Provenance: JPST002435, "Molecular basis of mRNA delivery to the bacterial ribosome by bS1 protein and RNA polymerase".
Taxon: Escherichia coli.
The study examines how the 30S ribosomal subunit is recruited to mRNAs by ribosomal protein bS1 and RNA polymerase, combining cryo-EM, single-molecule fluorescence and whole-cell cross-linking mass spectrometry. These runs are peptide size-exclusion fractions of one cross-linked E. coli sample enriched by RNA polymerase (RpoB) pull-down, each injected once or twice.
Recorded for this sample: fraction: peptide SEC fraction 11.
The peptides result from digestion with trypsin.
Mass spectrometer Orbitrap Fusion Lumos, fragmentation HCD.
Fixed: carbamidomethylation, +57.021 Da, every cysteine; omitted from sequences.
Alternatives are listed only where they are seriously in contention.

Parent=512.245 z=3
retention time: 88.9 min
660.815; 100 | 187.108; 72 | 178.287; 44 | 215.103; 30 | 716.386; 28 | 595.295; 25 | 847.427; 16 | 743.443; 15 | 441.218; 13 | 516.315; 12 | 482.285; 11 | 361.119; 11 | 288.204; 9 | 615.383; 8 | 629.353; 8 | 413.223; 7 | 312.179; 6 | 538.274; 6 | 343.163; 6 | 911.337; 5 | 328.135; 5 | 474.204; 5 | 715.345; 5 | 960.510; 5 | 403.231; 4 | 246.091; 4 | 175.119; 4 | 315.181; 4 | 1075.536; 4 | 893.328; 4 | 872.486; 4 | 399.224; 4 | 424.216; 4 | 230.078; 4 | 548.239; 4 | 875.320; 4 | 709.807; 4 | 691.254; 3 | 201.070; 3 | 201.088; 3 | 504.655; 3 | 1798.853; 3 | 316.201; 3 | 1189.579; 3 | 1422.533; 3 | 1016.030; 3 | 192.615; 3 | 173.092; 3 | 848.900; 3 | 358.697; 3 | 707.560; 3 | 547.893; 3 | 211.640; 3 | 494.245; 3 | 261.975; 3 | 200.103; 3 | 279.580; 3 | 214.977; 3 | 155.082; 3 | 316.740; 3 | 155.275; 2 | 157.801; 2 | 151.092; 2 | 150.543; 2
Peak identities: y_1 +R = 175.119; y_2 +H = 312.179; y_4 +GI = 482.285; y_5 +F = 629.353; y_5(2+) = 315.181; y_6 +S = 716.386; y_6(2+) = 358.697; y_7 +M = 847.427; y_7(2+) = 424.216; y_8 +L = 960.510; y_9 +D = 1075.536; y_9(2+) = 538.274; y_10 +N = 1189.579; y_10(2+) = 595.295; y_11(2+) +M = 660.815; b_2 +DV = 215.103; b_3-18 = 328.135; a_2 = 187.108; ND internal = 230.078; MN internal = 246.091; NDL internal = 343.163; MND internal = 361.119; MNDL internal = 474.204
Rank 1: DVMNDLMSFGIHR [99%]
Mods: none; Molecular formula: C65H103N19O20S2; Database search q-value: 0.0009; Protein: Ubiquinone/menaquinone biosynthesis C-methyltransferase UbiE (ubiE, P0A888); Residues: 37-49; Taxon: Escherichia coli; Cleavage: one end was not made by the enzyme